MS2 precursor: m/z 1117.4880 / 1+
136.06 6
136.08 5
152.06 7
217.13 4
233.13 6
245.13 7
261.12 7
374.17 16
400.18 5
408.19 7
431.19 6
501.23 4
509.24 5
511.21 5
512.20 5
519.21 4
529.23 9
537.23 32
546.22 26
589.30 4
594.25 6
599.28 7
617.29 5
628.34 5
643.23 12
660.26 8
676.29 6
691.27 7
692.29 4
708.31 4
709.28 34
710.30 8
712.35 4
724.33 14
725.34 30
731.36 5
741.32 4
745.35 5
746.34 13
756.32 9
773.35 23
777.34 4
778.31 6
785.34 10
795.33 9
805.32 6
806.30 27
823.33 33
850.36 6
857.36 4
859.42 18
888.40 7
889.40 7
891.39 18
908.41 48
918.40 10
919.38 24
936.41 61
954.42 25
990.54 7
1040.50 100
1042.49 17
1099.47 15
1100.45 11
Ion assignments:
mz,ion
710.30,y6+
857.36,y7+
954.42,y8+
261.12,b2+
408.19,b3+
537.23,b4+
594.25,b5+
709.28,b6+
823.33,b7+
936.41,b8+
692.29,y6-H2O+
691.27,b6-H2O+
805.32,b7-H2O+
806.30,b7-NH3+
918.40,b8-H2O+
919.38,b8-NH3+
233.13,a2+
509.24,a4+
795.33,a7+
908.41,a8+
1099.47,precursor-H2O+
1100.45,precursor-NH3+
374.17,int. PFE
400.18,int. GDNI
431.19,int. PFEG
546.22,int. PFEGD
660.26,int. PFEGDN
136.08,imm. Y
Call: YPFEGDNIY, probability 99%
PTMs: none | Chemical formula: C53H68N10O17 | Error: +3.9 ppm | Explained intensity: 53% | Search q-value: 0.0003 | Neutral mass: 1116.481 Da | Stretches of unproven order: none

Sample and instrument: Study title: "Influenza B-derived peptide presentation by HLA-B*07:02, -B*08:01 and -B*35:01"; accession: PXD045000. Species: Homo sapiens. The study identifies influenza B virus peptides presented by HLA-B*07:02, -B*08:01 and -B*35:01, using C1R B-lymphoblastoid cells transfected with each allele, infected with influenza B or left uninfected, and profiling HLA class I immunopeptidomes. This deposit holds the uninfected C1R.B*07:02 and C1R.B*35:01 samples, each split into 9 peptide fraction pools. Sample details: strain: C1R.B*35:01; material: B-lymphoblastoid cells; genotype: transfected with HLA-B*35:01; treatment: uninfected; extract: HLA class I peptides immunopurified with W6/32 antibody; fraction: pool 1. The experiment did not involve protease digestion of the sample. Instrument = Q Exactive.